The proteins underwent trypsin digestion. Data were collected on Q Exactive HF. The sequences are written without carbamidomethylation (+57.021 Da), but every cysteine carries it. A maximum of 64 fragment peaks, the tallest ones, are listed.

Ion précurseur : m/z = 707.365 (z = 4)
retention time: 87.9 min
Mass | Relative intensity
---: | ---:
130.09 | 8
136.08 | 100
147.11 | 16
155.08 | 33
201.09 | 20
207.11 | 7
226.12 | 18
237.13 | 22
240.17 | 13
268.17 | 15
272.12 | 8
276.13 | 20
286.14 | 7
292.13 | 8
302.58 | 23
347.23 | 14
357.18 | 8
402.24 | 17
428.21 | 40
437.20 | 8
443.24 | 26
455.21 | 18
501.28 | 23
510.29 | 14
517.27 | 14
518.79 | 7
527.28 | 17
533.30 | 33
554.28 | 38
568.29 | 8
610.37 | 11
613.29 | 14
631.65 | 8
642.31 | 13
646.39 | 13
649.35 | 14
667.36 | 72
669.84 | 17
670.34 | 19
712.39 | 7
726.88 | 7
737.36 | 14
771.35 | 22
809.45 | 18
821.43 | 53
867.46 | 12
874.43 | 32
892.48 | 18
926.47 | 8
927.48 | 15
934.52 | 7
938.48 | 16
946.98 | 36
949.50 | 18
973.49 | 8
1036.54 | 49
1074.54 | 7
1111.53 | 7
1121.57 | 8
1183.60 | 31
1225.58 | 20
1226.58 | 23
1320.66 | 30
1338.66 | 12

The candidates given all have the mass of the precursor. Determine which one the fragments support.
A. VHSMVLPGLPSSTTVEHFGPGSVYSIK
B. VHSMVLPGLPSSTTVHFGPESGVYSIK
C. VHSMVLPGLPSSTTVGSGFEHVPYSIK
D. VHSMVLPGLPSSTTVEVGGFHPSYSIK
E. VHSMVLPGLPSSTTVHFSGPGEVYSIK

E, peptide VHSMVLPGLPSSTTVHFSGPGEVYSIK.

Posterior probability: 0.99
Peaks accounted for: 130.09 -> y1-17, 136.08 -> imm Y, 147.11 -> y1, 155.08 -> internal PG, 237.13 -> b2, 268.17 -> internal LPG, 272.12 -> internal PSS, 286.14 -> internal GEV, 292.13 -> internal FSG, 347.23 -> y3, 437.20 -> b4-18, 455.21 -> b4, 510.29 -> y4, 554.28 -> b5, 631.65 -> y18^3, 649.35 -> b6-18, 667.36 -> b6, 821.43 -> b8, 892.48 -> y8, 934.52 -> b9, 946.98 -> y18^2, 949.50 -> y9, 1036.54 -> y10, 1183.60 -> y11, 1320.66 -> y12